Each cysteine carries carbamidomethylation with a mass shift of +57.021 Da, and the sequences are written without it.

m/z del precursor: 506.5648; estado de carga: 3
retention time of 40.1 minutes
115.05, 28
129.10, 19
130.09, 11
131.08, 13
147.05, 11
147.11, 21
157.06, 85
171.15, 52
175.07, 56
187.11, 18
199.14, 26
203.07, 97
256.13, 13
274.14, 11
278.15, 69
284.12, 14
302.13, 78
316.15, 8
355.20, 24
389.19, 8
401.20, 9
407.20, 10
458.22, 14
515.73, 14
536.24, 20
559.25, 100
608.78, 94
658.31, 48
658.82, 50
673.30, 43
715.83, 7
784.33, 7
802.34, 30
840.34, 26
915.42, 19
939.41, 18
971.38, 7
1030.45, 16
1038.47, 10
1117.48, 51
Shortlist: {"SDVVSDLEHEEMK": 0.99}
Molecular formula: C62H100N16O26S; Theoretical neutral mass: 1516.6715 Da; Precursor error: +0.7 ppm; Explained intensity: 81%; Backbone bonds with an ion: 12 of 12; Neutral mass: 1516.673 Da; Residues whose order the peaks leave open: none
Interpreted peaks: {"y1-H2O+": 129.10, "y1-NH3+": 130.09, "y1+": 147.11, "VV-CO internal": 171.15, "a2+": 175.07, "VS internal": 187.11, "VV internal": 199.14, "b2+": 203.07, "a3+": 274.14, "y2+": 278.15, "b3-H2O+": 284.12, "b3+": 302.13, "SDL internal": 316.15, "y3-H2O+": 389.19, "b4+": 401.20, "y3+": 407.20, "y7++": 458.22, "y8++": 515.73, "y4+": 536.24, "y9++": 559.25, "y10++": 608.78, "y11++": 658.31, "y11++ isotope": 658.82, "y5+": 673.30, "y12++": 715.83, "y6-H2O+": 784.33, "y6+": 802.34, "y7+": 915.42, "y8+": 1030.45, "y9+": 1117.48}

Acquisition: The sample material stems from Homo sapiens. The data were collected using HCD fragmentation.